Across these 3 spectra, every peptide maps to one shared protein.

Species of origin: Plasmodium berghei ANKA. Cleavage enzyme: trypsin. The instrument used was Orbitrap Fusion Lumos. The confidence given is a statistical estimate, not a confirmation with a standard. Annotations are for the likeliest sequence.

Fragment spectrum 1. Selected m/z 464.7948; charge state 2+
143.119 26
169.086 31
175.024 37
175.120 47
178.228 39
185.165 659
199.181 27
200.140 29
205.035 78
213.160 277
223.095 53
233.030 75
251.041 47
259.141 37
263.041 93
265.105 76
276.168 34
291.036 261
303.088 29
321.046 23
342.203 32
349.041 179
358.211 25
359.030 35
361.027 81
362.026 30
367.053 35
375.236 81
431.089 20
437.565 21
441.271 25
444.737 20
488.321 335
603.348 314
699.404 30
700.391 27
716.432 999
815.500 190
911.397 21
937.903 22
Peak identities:
- y1+, 175.120
- y2+, 276.168
- y3+, 375.236
- y4+, 488.321
- y5+, 603.348
- y6+, 716.432
- y7+, 815.500
- b2+, 213.160
- b4+, 441.271
- y2-NH3+, 259.141
- y3-NH3+, 358.211
- y6-NH3+, 699.404
- a2+, 185.165
- int LDI, 342.203
Candidate sequences:
1. IVLDIVTR: 0.99

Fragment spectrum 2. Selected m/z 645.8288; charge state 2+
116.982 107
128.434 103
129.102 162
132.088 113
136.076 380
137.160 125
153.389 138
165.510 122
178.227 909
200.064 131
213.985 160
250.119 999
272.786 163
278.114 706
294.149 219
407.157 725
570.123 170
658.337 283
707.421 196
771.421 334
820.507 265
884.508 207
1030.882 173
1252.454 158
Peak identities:
- y2+, 294.149
- y5+, 658.337
- y6+, 771.421
- y7+, 884.508
- b2+, 278.114
- b3+, 407.157
- y1-H2O+, 129.102
- y6-CH4SO+, 707.421
- y7-CH4SO+, 820.507
- a2+, 250.119
- immonium Y, 136.076
Candidate sequences:
1. NYEIILNHM[+15.9949]K: 0.99

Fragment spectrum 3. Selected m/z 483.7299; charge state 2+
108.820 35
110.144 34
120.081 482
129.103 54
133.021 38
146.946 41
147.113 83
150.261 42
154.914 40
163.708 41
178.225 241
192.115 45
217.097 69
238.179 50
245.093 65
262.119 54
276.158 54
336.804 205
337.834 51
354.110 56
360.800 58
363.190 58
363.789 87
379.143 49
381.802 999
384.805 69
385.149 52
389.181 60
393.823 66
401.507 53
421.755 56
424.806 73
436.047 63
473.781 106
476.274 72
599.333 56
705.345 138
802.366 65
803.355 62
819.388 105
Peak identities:
- y1+, 147.113
- y2+, 276.158
- y3+, 363.190
- y4+, 476.274
- y6+, 705.345
- y7+, 819.388
- b2+, 262.119
- y1-H2O+, 129.103
- y7-NH3+, 802.366
- b2-NH3+, 245.093
- immonium F, 120.081
Candidate sequences:
1. FNNDLSEK: 0.99

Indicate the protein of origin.
Importin-7, putative (PBANKA_0803600, A0A509AHZ1).

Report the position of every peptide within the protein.
IVLDIVTR (263-270), FNNDLSEK (283-290), NYEIILNHMK (542-551).

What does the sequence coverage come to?
They account for 26 of the protein's 1227 residues (2%).